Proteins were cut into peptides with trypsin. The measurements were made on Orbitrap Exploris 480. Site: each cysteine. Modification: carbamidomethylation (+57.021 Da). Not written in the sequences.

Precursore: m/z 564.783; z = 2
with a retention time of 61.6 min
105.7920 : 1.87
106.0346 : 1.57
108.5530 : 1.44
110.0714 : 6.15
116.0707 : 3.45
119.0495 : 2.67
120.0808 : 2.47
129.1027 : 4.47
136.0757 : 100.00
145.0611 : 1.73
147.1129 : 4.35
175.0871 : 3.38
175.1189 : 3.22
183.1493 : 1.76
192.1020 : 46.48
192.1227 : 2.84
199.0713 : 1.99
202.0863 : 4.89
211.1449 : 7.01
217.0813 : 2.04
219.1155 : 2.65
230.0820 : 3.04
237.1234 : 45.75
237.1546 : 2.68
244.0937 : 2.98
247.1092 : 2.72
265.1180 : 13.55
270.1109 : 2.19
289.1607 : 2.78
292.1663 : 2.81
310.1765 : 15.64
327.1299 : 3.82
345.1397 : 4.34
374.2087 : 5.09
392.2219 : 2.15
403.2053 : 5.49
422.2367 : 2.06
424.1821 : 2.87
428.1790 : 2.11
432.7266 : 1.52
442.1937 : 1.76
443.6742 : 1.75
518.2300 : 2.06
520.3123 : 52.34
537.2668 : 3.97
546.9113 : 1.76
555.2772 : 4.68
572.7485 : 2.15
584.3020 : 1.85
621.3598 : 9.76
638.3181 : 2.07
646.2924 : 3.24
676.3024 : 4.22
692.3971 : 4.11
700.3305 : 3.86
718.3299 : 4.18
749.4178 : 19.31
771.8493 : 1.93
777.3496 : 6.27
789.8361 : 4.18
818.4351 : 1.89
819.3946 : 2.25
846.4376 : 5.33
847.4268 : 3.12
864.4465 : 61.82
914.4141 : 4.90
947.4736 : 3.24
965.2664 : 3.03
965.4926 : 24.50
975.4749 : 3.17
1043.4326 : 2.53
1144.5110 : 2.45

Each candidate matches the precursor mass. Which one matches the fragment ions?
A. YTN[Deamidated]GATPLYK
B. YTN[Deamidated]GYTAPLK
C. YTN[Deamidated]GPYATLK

Answer: A
Matched b and y ions by option: 11 for A, 7 for B and 7 for C.

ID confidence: very strong
Fragment annotation:
m/z 147.1129: y1
m/z 310.1765: y2
m/z 520.3123: y4
m/z 621.3598: y5
m/z 692.3971: y6
m/z 749.4178: y7
m/z 864.4465: y8
m/z 432.7266: y8 2+
m/z 965.4926: y9
m/z 265.1180: b2
m/z 819.3946: b8
m/z 129.1027: y1-H2O
m/z 292.1663: y2-H2O
m/z 846.4376: y8-H2O
m/z 847.4268: y8-NH3
m/z 947.4736: y9-H2O
m/z 247.1092: b2-H2O
m/z 237.1234: a2
m/z 183.1493: internal PL-CO
m/z 199.0713: internal TN[Deamidated]-H2O
m/z 211.1449: internal PL
m/z 217.0813: internal TN[Deamidated]
m/z 244.0937: internal N[Deamidated]GA
m/z 345.1397: internal TN[Deamidated]GA
m/z 374.2087: internal PLY
m/z 136.0757: imm. Y